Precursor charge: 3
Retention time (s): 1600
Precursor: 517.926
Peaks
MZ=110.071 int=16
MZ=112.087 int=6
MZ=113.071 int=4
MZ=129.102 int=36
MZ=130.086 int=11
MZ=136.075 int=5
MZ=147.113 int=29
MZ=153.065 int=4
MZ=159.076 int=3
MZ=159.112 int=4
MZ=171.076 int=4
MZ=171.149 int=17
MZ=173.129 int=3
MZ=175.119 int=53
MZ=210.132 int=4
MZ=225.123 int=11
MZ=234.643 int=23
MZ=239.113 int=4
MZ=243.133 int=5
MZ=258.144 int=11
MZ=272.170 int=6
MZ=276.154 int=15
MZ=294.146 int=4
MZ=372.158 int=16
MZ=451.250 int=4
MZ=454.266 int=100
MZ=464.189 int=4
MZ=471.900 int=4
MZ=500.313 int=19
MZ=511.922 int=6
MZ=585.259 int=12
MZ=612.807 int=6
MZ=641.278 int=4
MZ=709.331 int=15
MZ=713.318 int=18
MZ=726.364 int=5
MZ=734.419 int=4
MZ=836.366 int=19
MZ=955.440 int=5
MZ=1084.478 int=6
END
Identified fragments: y1 +R (175.119), y3++ +HR (234.643), y5 +EE (726.364), y9++ (612.807), b4 (585.259), b5 +Q (713.318), b7 +IE (955.440), b8 +E (1084.478), y3-NH3 (451.250), y5-NH3 (709.331), parent-H2O+++ (511.922), Imm-H (110.071), Imm-R-NH3 (112.087)
First choice: (+42.01)-EREQQIEEHRR - probable, 85%
Modified residues: acetylation on the N-terminus; Chemical formula: C62H102N24O23; Backbone bonds with an ion: 7 of 10; Source protein: Drebrin (Dbn1, Q9QXS6); Species: Mus musculus; Measured neutral mass: 1550.756 Da; Residues the ladder does not order: E1-R2, E3-Q4, H9-R10

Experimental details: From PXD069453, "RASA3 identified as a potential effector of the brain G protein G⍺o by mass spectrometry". The specimen is from Mus musculus. The sample: material: whole brain lysate immunoprecipitate; treatment: anti-Gαo IP, GTPγS; dose: 100 µM nucleotide; extract: gel plug in-gel tryptic digest. The proteins were cleaved with trypsin. Measured on Q Exactive Plus.